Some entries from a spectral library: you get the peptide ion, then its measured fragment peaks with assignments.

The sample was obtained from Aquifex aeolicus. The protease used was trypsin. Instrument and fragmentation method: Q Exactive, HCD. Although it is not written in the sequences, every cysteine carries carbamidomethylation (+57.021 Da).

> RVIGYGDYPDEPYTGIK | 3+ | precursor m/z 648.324
[1720.639,3]
[1141.686,4]
[1136.526,3] b10
[1067.606,13]
[1028.598,10]
[1019.503,34] y9
[970.547,4]
[941.567,7]
[926.475,3]
[924.455,30] b8
[922.450,20] y8
[921.509,3]
[910.481,3]
[897.474,3]
[871.485,15]
[807.421,10] y7
[789.409,7] y7-H2O
[772.419,81]
[761.394,100] b7
[754.401,3]
[717.374,3]
[689.413,4]
[678.379,25] y6
[646.363,6] b6
[626.317,5]
[589.344,8] b5
[581.328,3] y5
[557.364,8]
[534.813,16]
[534.309,16]
[532.277,4] internal PYTGI
[523.320,5]
[510.254,26] y9++
[495.330,6]
[436.247,5]
[426.282,4] b4
[424.254,9]
[418.266,5] y4
[416.285,8]
[396.263,4]
[386.713,4]
[369.260,6] b3
[362.170,2] internal PYT
[355.197,6]
[342.130,9] internal PDE
[339.693,2] y6++
[327.202,2]
[325.186,3]
[317.218,4] y3
[296.196,28]
[268.166,9]
[260.195,3] y2
[245.077,2] internal DE
[240.170,13]
[233.129,2]
[228.134,3]
[213.087,11] internal PD
[197.128,38]
[193.099,2]
[185.092,4] internal PD-CO
[183.113,3]
[173.055,3] internal GD
[169.133,15]
[157.133,3]
Confidence: very high

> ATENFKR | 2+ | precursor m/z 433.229
[794.417,20] y6
[763.335,27]
[753.381,30]
[752.396,24]
[717.368,7]
[693.367,100] y5
[677.336,8]
[676.345,16] y5-NH3
[675.360,11] y5-H2O
[625.285,42]
[624.299,22]
[607.277,13]
[606.290,6]
[603.322,11]
[590.289,46]
[572.280,11]
[564.325,78] y4
[547.304,14] y4-NH3
[496.240,6]
[478.228,6]
[461.247,19]
[450.282,28] y3
[424.224,13] precursor-H2O++
[423.728,10]
[418.992,6]
[417.035,13]
[415.034,47]
[411.217,8]
[402.705,9]
[397.711,56] y6++
[394.195,6]
[377.195,18]
[376.699,18]
[369.180,7]
[368.189,12]
[367.195,8]
[363.027,11]
[347.493,6]
[347.187,17] y5++
[346.975,20]
[344.977,34]
[338.181,22] y5-H2O++
[333.187,8]
[322.915,16]
[320.920,20]
[310.109,6]
[303.214,11] y2
[284.123,8] b3-H2O
[282.667,12] y4++
[272.093,6]
[262.151,6]
[250.118,23]
[235.144,6]
[231.097,6]
[212.947,11]
[210.950,89]
[208.953,52]
[204.135,6]
[203.102,12]
[195.076,5]
[175.119,43] y1
[173.092,21] b2
[158.091,7] y1-NH3
[155.082,20] b2-H2O
Confidence: very high

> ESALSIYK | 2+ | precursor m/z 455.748
[949.432,3]
[863.409,4]
[862.403,3]
[840.461,4]
[806.375,3]
[781.444,12] y7
[745.385,3]
[694.413,21] y6
[646.352,8]
[645.348,5]
[625.293,3]
[623.376,38] y5
[589.779,7]
[533.234,15]
[532.733,5]
[524.230,4]
[512.798,3]
[510.292,100] y4
[510.216,3]
[508.288,11]
[475.721,16]
[475.221,7]
[470.226,7] b5-H2O
[452.215,11]
[451.244,3]
[449.232,5]
[423.260,15] y3
[403.694,3]
[385.247,3] internal ALSI
[383.193,5] b4-H2O
[367.234,3]
[355.714,3]
[355.197,11]
[345.225,7]
[341.182,4]
[323.678,4]
[323.177,4]
[312.192,4] y5++
[310.176,70] y2
[296.196,4]
[292.165,9] y2-H2O
[272.162,3] internal SAL
[270.108,7] b3-H2O
[252.098,4]
[251.102,3]
[249.160,4]
[246.157,3]
[244.166,3]
[229.118,3]
[224.103,9]
[217.081,4] b2
[201.123,16] internal LS
[199.071,15] b2-H2O
[189.087,9] a2
[186.126,3]
[185.129,16] internal AL
[183.113,6] internal LS-H2O
[175.119,10]
[173.128,7] internal LS-CO
[171.076,13]
[170.060,3]
[159.090,3]
[159.076,6] internal SA
[157.134,37] internal AL-CO
Confidence: very high

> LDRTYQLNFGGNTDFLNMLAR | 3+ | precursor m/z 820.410
[1455.697,21] y13
[1438.677,11] y13-NH3
[1379.674,13] b12
[1308.634,62] y12
[1291.605,32] y12-NH3
[1290.613,21]
[1289.597,11]
[1265.627,19] b11
[1251.615,33] y11
[1239.586,10]
[1234.592,11] y11-NH3
[1208.614,21] b10
[1194.594,16] y10
[1189.547,14]
[1184.658,14]
[1151.583,29] b9
[1124.571,16]
[1123.590,15] a9
[1116.538,18]
[1116.009,13]
[1110.928,15]
[1110.576,18]
[1110.258,11]
[1080.553,47] y9
[1078.556,11]
[1034.485,11]
[1004.513,100] b8
[979.503,89] y8
[938.456,33]
[890.473,60] b7
[869.560,17]
[864.476,83] y7
[863.467,12]
[862.481,29] a7
[839.391,44]
[833.440,23]
[833.195,17]
[832.942,18]
[777.388,80] b6
[717.409,64] y6
[684.443,17]
[676.325,20]
[671.340,11]
[649.332,21] b5
[604.322,89] y5
[576.299,18] b9++
[563.237,20]
[490.281,17] y4
[448.216,13]
[395.229,12]
[391.175,14]
[359.239,22] y3
[334.153,17]
[312.191,11]
[262.118,14] internal NF
[246.157,24] y2
[234.123,11] internal NF-CO
[229.118,12] b2
[228.134,16] internal LN
[216.098,14] internal NT
[199.180,16]
[183.149,13]
[175.120,29] y1
[175.087,16]
Confidence: very high

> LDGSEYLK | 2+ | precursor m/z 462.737
[859.432,3]
[811.384,54] y7
[793.372,6] y7-H2O
[744.400,4]
[716.380,7]
[696.357,40] y6
[665.281,3] b6
[660.403,4]
[660.320,2]
[659.834,7]
[659.391,4]
[651.328,2]
[647.267,2] b6-H2O
[639.335,3] y5
[595.314,4]
[585.289,9]
[555.325,5]
[552.302,4] y4
[552.197,6]
[550.251,2]
[543.356,3]
[534.183,3]
[531.268,4]
[530.763,3]
[522.250,2]
[519.316,3]
[449.731,7]
[449.231,5]
[445.120,3]
[437.165,6] internal GSEY
[429.089,34]
[428.269,2]
[423.261,6] y3
[411.226,3]
[409.171,3]
[389.130,5] internal DGSE
[371.119,4]
[359.029,100]
[341.018,8]
[299.062,4]
[298.140,3]
[293.148,2]
[274.103,4] internal GSE
[272.173,2]
[260.197,8] y2
[240.134,4]
[235.144,4]
[229.118,14] b2
[225.043,4]
[223.064,6]
[214.641,2]
[201.124,23] a2
[201.087,5]
[199.180,2]
[199.087,2]
[185.128,3]
[183.113,13]
[175.119,7]
[173.092,2]
[169.098,2]
[167.056,10]
[159.113,4]
[159.077,2]
[157.134,8]
Confidence: very high

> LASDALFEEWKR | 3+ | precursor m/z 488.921
[1062.104,6]
[948.524,10]
[894.449,32] y6
[835.442,9]
[747.380,18] y5
[723.832,5]
[667.343,8] y11-H2O++
[640.817,9] y10++
[622.334,12]
[618.342,8] y4
[558.300,6]
[546.797,6]
[539.785,7] y8++
[537.989,5]
[504.273,8] y7++
[474.761,6]
[452.633,5]
[418.994,100]
[418.945,3]
[400.985,16]
[356.446,6]
[274.103,19] internal ASD
[265.117,6]
[263.137,16]
[249.160,8]
[247.980,5]
[244.166,7] a3
[243.134,7]
[240.214,5]
[215.140,7]
[203.066,14]
[186.122,5]
[185.128,10] b2
[175.119,9] y1
[173.128,6]
[167.055,9]
[160.541,4]
[159.091,7] imm(W)
[157.133,19] a2
Confidence: very high